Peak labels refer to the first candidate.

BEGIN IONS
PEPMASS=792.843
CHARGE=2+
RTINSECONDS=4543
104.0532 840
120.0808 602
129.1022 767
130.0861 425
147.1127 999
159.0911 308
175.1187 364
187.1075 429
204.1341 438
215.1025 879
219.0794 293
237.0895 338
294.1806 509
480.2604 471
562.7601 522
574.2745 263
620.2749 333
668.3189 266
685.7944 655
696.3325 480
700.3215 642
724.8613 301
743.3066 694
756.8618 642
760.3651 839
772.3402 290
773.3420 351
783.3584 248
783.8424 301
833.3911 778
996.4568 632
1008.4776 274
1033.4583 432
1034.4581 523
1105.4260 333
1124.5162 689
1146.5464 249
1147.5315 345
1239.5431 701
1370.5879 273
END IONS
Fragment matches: 147.11 is y1, 294.18 is y2, 480.26 is y3, 696.33 is y5, 833.39 is y6, 996.46 is y7, 1124.52 is y9, 562.76 is y9++, 1239.54 is y10, 620.27 is y10++, 1370.59 is y11, 685.79 is y11++, 743.31 is y12++, 215.10 is b2, 1105.43 is b10, 129.10 is y1-H2O, 130.09 is y1-NH3, 187.11 is a2, 783.84 is precursor-H2O++, 104.05 is imm. M, 120.08 is imm. F, 159.09 is imm. W
Sequence: VDMDGAYHTDWFK 0.99
Mods: none
Explained intensity: 64%
Bonds covered: 10 of 12
Stretches of unproven order: G5-A6, T9-D10

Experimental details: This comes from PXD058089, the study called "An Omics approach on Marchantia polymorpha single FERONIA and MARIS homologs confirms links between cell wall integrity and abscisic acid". Sampled organism(s): Marchantia polymorpha. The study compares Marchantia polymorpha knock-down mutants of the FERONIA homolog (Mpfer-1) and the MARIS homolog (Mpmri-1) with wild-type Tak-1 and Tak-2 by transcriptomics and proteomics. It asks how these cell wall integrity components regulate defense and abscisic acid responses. Experimental condition: run type: fraction series; material: thallus with rhizoids; pooled conditions: Tak-1, Tak-2, Mpfer-1, Mpmri-1; extract: strong cation exchange fractionation; fraction: SCX fraction 8. The protease used was trypsin. Acquired on Q Exactive Plus with HCD.